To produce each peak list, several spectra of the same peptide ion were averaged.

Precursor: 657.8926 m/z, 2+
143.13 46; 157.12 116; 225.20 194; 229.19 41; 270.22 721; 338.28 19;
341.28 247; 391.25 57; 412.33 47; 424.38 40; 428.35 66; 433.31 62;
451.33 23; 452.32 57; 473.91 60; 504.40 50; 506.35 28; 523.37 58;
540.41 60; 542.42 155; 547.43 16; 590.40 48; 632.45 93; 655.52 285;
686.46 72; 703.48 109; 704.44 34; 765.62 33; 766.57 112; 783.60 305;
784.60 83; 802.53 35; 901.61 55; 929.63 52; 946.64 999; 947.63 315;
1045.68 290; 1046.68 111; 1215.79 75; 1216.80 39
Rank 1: VGLVYQLNIAPK
How sure: 99%
Mods: none
Theoretical neutral mass: 1313.7707 Da
Cleavages seen: 8 of 11
Identified fragments:
b2: 157.12
b3: 270.22
a4: 341.28
y4: 428.35
y8^2+: 473.91
a5: 504.40
y9^2+: 523.37
y5: 542.42
a6: 632.45
y6: 655.52
y7-H2O: 765.62
y7-NH3: 766.57
y7: 783.60
y7 isotope: 784.60
y8-NH3: 929.63
y8: 946.64
y8 isotope: 947.63
y9: 1045.68
y9 isotope: 1046.68
y11: 1215.79
y11 isotope: 1216.80

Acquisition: Origin (species): Zea mays. Dissociation method: HCD. Fragment tolerance: 0.5 m/z.